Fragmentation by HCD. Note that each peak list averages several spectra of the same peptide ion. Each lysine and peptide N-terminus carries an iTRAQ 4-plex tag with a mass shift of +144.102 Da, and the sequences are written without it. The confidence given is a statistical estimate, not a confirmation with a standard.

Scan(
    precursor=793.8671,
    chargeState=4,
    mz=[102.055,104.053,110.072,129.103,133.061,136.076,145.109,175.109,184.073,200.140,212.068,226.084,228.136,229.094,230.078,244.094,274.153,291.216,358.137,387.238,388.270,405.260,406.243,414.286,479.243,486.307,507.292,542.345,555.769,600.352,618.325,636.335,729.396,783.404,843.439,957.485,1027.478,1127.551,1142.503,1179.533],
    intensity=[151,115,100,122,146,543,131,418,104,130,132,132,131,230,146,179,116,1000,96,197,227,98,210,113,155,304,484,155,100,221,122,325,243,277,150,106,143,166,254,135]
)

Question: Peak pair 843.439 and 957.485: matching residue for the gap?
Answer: With a residue mass of 114.043, asparagine (N) matches the gap of 114.046.

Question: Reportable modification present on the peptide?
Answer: Negative.

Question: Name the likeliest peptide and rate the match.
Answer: EIVNENNSTMIGNNENIDDEFETDK
P(correct): 99%

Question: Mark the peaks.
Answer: 291.216: y1, 507.292: y3, 636.335: y4, 486.307: b3, 783.404: y5, 1142.503: y8, 729.396: b5, 229.094: internal NN, 600.352: b4, 406.243: y2, 387.238: b2, 244.094: internal NE, 1127.551: b9-H2O, 102.055: imm E, 843.439: b6, 1027.478: y7, 226.084: internal NE-H2O, 228.136: internal NI, 145.109: whole tag, 200.140: internal NI-CO, 618.325: y4-H2O, 274.153: b1, 104.053: imm M, 957.485: b7, 358.137: internal NEN

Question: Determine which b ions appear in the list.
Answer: b1, b2, b3, b4, b5, b6 and b7.

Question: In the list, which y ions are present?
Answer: y1, y2, y3, y4, y5, y7 and y8.

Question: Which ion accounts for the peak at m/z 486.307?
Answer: m/z 486.307 is due to b3, that is, the first 3 residues (EIV), charge 1+.